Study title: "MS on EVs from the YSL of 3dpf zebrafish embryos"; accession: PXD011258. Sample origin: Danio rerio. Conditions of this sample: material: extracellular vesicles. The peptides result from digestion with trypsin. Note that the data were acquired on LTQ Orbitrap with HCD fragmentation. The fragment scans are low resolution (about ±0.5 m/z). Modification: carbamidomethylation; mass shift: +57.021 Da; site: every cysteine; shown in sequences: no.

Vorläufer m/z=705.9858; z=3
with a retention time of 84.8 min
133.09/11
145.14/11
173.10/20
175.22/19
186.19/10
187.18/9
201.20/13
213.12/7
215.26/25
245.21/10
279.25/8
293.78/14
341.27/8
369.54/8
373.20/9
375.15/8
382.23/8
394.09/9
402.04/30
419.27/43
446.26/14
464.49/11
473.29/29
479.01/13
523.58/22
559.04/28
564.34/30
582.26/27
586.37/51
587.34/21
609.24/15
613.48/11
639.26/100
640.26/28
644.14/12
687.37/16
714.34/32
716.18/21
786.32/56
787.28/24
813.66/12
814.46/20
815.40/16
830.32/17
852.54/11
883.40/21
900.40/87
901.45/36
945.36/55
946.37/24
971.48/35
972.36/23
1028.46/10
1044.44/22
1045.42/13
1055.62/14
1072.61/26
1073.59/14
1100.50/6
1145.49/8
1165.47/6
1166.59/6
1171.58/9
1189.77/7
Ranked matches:
  CPDKDDVDVTANFGYPFR [very high]
Mods: only the fixed ones | Error: -0.6 ppm | Bond coverage: 11 of 17 | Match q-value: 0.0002 | Protein: Synaptophysin-like 2a (sypl2a, F1Q7F9) | Residues: 53-70 | Measured neutral mass: 2114.936 Da | Order not fixed by the main ion series: C1-D3, K4-V7, P16-F17
Peak identities:
639.26,y5
900.40,y7
786.32,y6
945.36,b8
586.37,y10^2+
419.27,y3
901.45,y7 iso1
971.48,y8
564.34,y4-H2O or b10-H2O^2+
473.29,b8^2+ or a4
640.26,y5 iso1
582.26,y4
1072.61,y9
946.37,b8 iso1
787.28,y6 iso1
972.36,y8 iso1
1044.44,b9
883.40,y7-NH3
175.22,y1
830.32,b7
609.24,b11^2+
1073.59,y9 iso1
1045.42,b9 iso1
644.14,y11^2+
133.09,a1
373.20,b3
1171.58,y10
1145.49,b10